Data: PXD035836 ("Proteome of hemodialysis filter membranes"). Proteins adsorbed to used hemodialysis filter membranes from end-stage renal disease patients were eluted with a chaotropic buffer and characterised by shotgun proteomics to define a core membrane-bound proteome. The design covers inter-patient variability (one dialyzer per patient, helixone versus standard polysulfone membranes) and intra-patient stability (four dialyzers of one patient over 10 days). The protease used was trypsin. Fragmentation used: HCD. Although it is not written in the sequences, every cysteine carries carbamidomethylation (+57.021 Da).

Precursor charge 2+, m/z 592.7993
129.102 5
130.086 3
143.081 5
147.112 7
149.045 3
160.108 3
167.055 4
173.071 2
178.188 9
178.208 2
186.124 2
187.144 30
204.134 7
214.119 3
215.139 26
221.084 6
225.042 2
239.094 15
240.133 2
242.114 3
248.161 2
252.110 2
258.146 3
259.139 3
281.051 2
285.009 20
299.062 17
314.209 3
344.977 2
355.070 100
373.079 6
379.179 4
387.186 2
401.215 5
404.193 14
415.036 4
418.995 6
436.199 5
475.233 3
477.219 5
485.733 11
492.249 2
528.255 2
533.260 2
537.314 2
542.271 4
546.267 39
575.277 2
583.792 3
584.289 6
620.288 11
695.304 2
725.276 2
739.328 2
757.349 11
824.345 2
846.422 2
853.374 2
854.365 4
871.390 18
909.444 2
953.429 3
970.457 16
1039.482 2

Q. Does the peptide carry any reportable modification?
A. No, none.

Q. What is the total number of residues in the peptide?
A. Residue count: 10.

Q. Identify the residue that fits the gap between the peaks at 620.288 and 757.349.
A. Peak-to-peak difference 137.061; matches histidine (H), residue mass 137.059.

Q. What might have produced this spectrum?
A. TLVNHSEQEK (prob. 0.99)

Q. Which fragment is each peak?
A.
- y1-H2O, 129.102
- y1-NH3, 130.086
- y1, 147.112
- a2, 187.144
- b2, 215.139
- y2-H2O, 258.146
- b3, 314.209
- y6++, 379.179
- y3-NH3, 387.186
- y7++, 436.199
- y8-NH3++, 477.219
- y8++, 485.733
- y4, 533.260
- y9++, 542.271
- p-H2O++, 583.792
- p-NH3++, 584.289
- y5, 620.288
- y6-H2O, 739.328
- y6, 757.349
- y7-H2O, 853.374
- y7-NH3, 854.365
- y7, 871.390
- b8, 909.444
- y8-NH3, 953.429
- y8, 970.457

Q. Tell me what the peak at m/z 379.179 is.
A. m/z 379.179, ion y6++, the last 6 residues (HSEQEK), charge 2+.

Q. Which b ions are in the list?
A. b2, b3 and b8.

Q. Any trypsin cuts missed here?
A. Zero.